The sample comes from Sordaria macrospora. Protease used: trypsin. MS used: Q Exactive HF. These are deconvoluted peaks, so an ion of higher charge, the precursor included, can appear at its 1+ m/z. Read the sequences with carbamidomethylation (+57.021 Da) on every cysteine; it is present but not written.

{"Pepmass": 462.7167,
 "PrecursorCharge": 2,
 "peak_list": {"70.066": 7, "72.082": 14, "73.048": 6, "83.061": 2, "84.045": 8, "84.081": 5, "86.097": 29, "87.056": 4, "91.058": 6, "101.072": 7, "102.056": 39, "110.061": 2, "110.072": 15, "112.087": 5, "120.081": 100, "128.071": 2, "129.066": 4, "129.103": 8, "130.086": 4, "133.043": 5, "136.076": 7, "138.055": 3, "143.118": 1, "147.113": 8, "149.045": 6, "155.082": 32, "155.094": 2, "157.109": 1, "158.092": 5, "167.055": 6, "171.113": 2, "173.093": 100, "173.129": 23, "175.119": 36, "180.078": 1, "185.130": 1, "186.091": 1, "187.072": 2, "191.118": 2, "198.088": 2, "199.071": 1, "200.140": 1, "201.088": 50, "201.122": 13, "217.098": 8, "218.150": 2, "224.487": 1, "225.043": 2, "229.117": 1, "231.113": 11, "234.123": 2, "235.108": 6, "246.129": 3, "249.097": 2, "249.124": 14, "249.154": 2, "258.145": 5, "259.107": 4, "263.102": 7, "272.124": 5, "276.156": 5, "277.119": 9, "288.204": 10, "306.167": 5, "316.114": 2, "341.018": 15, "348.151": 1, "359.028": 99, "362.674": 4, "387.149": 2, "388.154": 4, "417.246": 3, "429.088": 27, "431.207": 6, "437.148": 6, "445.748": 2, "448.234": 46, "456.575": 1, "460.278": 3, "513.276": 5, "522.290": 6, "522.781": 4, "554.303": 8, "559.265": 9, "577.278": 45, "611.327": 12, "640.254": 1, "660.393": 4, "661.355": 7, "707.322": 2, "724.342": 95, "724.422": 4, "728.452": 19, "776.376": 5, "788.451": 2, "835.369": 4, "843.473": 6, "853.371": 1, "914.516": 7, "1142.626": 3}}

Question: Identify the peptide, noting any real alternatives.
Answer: AEFECLR
Reliability: confident
Other possibilities: none

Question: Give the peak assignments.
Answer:
  84.045 E-H2O immonium
  86.097 L/I immonium
  102.056 E immonium
  112.087 R-NH3 immonium
  120.081 F immonium
  133.043 C(cam) immonium
  157.109 y1-H2O
  158.092 y1-NH3
  173.093 a2
  175.119 y1
  201.088 b2
  249.124 internal EF-CO
  259.107 internal EF-H2O
  277.119 internal EF
  288.204 y2
  348.151 b3
  362.674 y5 2+
  431.207 y3-NH3
  437.148 internal FEC
  448.234 y3
  559.265 y4-H2O
  577.278 y4
  707.322 y5-NH3
  724.342 y5
  835.369 y6-H2O

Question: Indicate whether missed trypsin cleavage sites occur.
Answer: Count: 0.